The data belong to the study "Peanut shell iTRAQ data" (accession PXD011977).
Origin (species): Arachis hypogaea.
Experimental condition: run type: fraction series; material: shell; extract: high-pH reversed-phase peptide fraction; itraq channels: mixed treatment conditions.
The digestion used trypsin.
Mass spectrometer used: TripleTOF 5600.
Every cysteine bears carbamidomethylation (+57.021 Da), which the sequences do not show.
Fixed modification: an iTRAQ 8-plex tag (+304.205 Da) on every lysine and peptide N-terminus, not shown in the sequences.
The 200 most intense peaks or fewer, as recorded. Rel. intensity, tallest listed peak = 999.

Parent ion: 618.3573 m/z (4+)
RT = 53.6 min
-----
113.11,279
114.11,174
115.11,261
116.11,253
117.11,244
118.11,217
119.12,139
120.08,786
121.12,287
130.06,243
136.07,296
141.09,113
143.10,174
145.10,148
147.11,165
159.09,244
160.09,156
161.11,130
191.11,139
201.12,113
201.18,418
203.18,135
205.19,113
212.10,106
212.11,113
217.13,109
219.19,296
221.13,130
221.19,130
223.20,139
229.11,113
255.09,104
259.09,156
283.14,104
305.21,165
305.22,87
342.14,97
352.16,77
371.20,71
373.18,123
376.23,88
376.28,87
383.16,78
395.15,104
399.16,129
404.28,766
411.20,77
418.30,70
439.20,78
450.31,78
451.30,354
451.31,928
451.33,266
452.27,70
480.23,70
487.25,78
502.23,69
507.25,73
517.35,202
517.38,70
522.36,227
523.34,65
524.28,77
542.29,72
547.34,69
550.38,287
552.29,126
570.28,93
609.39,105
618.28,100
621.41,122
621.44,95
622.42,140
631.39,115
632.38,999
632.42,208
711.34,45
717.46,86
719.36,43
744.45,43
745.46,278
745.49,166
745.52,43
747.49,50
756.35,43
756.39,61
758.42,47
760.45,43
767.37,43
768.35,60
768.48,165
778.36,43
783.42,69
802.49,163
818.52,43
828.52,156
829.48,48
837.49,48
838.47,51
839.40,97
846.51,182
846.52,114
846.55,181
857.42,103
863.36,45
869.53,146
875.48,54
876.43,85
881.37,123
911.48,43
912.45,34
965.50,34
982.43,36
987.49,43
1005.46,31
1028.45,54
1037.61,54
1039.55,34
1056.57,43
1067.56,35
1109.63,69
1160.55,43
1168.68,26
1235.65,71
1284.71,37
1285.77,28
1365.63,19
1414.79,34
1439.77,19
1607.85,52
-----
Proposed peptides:
#1 VIDLTPNASSLWTFAVK | 99%
Modified residues: only the fixed ones
Elemental formula: C101[13C]14H184N26[15N]2O31
Calculated mass: 2469.4093 Da
Error: -3.7 ppm
Explained intensity: 38%
Cleavages seen: 11 of 16
Protein match: Enoyl reductase (ER) domain-containing protein (Ahy_B03g067317, A0A445A6F4)
Location: 257-273
Organism: Arachis hypogaea
Stretches of unproven order: P6-S10, L11-W12
Annotation: reporter at 113.11 | reporter at 114.11 | reporter at 115.11 | reporter at 116.11 | reporter at 117.11 | reporter at 118.11 | reporter at 119.12 | reporter at 121.12 | immonium W at 159.09 | int(PNA) at 283.14 | whole tag at 305.21 | y4-NH3++ at 376.23 | a1 at 376.28 | b1 at 404.28 | y1 at 451.31 | b2 at 517.35 | y2 at 550.38 | y3 at 621.41 | b3 at 632.38 | b4 at 745.49 | y4 at 768.48 | a5 at 818.52 | b5-H2O at 828.52 | b5 at 846.52 | y5 at 869.53 | y6-H2O at 1037.61 | y7 at 1168.68 | b10-H2O at 1284.71 | y12-NH3 at 1607.85